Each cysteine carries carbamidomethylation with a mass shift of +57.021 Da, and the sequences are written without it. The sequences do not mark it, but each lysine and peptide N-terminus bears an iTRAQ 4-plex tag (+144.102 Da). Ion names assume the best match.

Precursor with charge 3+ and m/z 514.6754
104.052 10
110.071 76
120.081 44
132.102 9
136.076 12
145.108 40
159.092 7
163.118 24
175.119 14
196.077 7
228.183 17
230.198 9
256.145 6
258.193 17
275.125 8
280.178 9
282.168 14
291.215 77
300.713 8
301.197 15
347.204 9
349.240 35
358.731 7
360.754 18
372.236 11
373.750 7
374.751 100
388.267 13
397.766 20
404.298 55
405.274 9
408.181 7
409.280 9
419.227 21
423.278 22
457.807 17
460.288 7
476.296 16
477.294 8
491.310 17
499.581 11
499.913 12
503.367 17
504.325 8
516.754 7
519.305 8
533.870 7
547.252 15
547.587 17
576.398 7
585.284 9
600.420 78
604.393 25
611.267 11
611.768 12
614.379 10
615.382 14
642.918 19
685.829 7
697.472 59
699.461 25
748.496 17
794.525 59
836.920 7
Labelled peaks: 291.215: y(1) | 404.298: y(2) | 503.367: y(3) | 600.420: y(4) | 300.713: y(4)++ | 697.472: y(5) | 349.240: y(5)++ | 794.525: y(6) | 397.766: y(6)++ | 533.870: y(7)++ | 642.918: y(9)++ | 258.193: b(1) | 476.296: b(3) | 748.496: b(4) | 374.751: b(4)++ | 423.278: b(5)++ | 230.198: a(1) | 491.310: int. FAK | 120.081: immonium F | 145.108: cleaved tag
Ranked matches:
- LFAKPPPVIK [99%]
Monoisotopic mass: 1541.0070 Da
Backbone bonds with an ion: 8 of 9
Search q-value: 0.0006
Species: Homo sapiens
Measured neutral mass: 1541.004 Da
Stretches of unproven order: F2-A3

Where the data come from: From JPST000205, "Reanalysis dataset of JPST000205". Organism: Homo sapiens. The sample: strain: HCT116; material: cells; health: colorectal cancer; itraq mix: metastatic clone (116, 117) vs non-metastatic parent clone (114, 115). The digestion used trypsin. Spectra from LTQ Orbitrap Velos.